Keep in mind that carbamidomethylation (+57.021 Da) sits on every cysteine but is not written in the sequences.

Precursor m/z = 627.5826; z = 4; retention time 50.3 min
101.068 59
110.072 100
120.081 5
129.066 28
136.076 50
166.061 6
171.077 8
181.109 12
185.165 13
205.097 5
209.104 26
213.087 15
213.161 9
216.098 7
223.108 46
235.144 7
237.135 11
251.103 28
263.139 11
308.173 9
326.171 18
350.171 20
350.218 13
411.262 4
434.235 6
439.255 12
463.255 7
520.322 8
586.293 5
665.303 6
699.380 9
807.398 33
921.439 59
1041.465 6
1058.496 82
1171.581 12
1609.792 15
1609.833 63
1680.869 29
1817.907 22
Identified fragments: 434.235 y4+, 807.398 y8+, 921.439 y9+ +N, 1058.496 y10+ +H, 1171.581 y11+ +L, 586.293 y11++, 699.380 y13++ +LL, 1609.833 y15+ +PD, 1680.869 y16+ +A, 1817.907 y17+ +H, 129.066 b2+ +GA, 216.098 b3+ +S, 1041.465 y10-NH3+, 181.109 int(HA-CO), 185.165 int(VL-CO), 209.104 int(HA), 213.087 int(PD), 213.161 int(VL), 223.108 int(SY-CO), 235.144 int(YV-CO), 237.135 int(VH), 251.103 int(SY), 263.139 int(YV), 308.173 int(VHA), 326.171 int(PDL), 350.171 int(SYV), 350.218 int(LVH), 439.255 int(PDLL), 463.255 int(SYVL), 110.072 H immonium, 136.076 Y immonium
Matches:
* GASYVLVHAPDLLLHNGSTQTGTR: highly likely, 90%
Chemical formula: C109H175N33O35 | Error: +3.4 ppm | Backbone bonds with an ion: 11 of 23 | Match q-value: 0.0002 | Source protein: Glycine reductase complex protein GrdC (grdC, S6A7X5) | Residues whose order the peaks leave open: G1-A2, Y4-V7, P10-D11, G17-Q20, T21-R24

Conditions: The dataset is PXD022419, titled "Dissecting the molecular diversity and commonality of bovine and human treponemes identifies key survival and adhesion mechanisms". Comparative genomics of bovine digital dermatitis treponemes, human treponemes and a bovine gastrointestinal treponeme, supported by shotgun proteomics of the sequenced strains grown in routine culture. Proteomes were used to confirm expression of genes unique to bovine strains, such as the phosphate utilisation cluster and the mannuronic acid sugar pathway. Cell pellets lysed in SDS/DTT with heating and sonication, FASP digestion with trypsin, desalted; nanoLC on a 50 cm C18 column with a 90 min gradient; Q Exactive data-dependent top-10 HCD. Experimental condition: organism: Treponema pedis; material: cell pellet. The peptides result from digestion with trypsin. The instrument used was Q Exactive.